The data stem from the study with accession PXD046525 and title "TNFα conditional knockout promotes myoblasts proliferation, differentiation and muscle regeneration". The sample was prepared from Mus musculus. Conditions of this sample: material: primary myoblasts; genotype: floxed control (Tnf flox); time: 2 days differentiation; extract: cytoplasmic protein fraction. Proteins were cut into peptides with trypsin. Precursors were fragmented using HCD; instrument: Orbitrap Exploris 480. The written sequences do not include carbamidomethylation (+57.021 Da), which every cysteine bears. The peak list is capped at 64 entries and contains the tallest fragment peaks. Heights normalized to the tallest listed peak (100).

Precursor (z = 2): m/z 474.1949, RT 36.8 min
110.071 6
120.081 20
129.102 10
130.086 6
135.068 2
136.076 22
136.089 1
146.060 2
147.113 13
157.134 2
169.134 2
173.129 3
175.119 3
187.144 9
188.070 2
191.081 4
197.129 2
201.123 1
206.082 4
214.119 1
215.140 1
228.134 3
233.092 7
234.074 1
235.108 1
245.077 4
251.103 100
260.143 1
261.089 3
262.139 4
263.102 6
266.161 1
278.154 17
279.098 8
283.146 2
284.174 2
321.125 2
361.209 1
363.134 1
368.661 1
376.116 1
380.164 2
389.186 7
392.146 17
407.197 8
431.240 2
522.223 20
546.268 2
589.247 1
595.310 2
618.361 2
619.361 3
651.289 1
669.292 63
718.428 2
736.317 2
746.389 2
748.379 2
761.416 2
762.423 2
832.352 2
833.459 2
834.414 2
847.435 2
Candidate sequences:
1) DYFDEMK, probability 99%
Mods: none
Molecular formula: C42H58N8O15S
Calculated monoisotopic mass: 946.3742 Da
Precursor error: +1.1 ppm
Explained intensity: 76%
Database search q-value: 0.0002
Source protein: Sorting nexin-7 (Snx7, Q9CY18)
Protein's organism: Mus musculus
Order not shown by the fragments: none
Explained peaks: 120.081 -> immonium F, 129.102 -> y1-H2O, 130.086 -> y1-NH3, 136.076 -> immonium Y, 147.113 -> y1, 235.108 -> int. FD-CO, 245.077 -> int. DE, 251.103 -> a2, 260.143 -> y2-H2O, 261.089 -> b2-H2O, 263.102 -> int. FD, 278.154 -> y2, 279.098 -> b2, 376.116 -> int. DEM, 389.186 -> y3-H2O, 392.146 -> int. FDE, 407.197 -> y3, 522.223 -> y4, 669.292 -> y5, 832.352 -> y6
Likely also present: TLNAHEHFVTSLDFHK [z=4] - 215.140 -> b2, 284.174 -> y2, 431.240 -> y3, 546.268 -> y4, 746.389 -> y6, 847.435 -> y7